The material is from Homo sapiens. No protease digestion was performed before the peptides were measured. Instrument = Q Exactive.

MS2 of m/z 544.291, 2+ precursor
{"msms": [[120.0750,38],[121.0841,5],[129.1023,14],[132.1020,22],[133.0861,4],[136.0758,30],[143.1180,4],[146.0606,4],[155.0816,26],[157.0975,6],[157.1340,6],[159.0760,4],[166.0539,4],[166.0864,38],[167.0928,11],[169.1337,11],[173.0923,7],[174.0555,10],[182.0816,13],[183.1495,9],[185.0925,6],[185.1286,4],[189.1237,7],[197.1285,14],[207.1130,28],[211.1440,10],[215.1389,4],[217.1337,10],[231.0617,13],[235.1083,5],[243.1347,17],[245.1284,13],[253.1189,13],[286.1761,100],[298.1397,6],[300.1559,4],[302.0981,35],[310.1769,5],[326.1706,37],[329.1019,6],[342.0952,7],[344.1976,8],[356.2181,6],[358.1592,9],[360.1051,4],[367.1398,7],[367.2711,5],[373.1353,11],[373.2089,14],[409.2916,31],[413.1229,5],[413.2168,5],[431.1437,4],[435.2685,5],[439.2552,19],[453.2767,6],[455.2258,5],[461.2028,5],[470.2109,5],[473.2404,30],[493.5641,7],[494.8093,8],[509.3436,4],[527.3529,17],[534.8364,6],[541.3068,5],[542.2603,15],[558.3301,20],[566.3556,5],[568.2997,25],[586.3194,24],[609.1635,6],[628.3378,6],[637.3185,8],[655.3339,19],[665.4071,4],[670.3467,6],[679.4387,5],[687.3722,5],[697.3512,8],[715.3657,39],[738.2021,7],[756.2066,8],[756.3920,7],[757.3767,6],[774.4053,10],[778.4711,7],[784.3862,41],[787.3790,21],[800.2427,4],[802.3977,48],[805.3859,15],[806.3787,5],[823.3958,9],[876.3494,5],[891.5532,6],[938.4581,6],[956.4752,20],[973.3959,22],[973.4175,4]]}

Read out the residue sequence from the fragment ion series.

The precursor, m/z 544.291 with charge state 2+, has neutral mass 1086.567 Da.

For the y series, read from the C-terminus and start from water plus a proton (19.018):
y1 132.1020: +113.0842 = L/I
y2 189.1237: +57.0217 = G
y3 286.1761: +97.0524 = P
y4 373.2089: +87.0328 = S
From the end of the y ladder to the whole peptide (MH+): 714.37 = a gap, left open

b-ion series, N-terminus onward, starting at 1.007 (a proton):
b2 245.1284: +244.1211 = tentatively F + P, or L/I + M, order unknown
b3 344.1976: +99.0692 = V
b4 473.2404: +129.0428 = E
b5 586.3194: +113.0790 = L/I
b6 715.3657: +129.0463 = E
b7 802.3977: +87.0320 = S
b9 956.4752: +154.0775 = tentatively G + P, order unknown
Final b -> MH+ less water: 113.09 = L/I

That gives <gap 244.1211>VELESPGL; these steps do not settle the rest. I and L are not distinguished.

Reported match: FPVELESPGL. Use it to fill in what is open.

FP accounts for the 244.1211 gap (calc. 244.121).
Calculated mass 1086.560 Da; observed 1086.567 Da.

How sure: 99%
Identified fragments:
132.1020 → y1
189.1237 → y2
217.1337 → a2
245.1284 → b2
286.1761 → y3
326.1706 → int PVE
344.1976 → b3
373.2089 → y4
439.2552 → int PVEL
455.2258 → b4-H2O
473.2404 → b4
558.3301 → a5
568.2997 → int PVELE
586.3194 → b5
655.3339 → int PVELES
687.3722 → a6
697.3512 → b6-H2O
715.3657 → b6
774.4053 → a7
784.3862 → b7-H2O
802.3977 → b7
938.4581 → b9-H2O
956.4752 → b9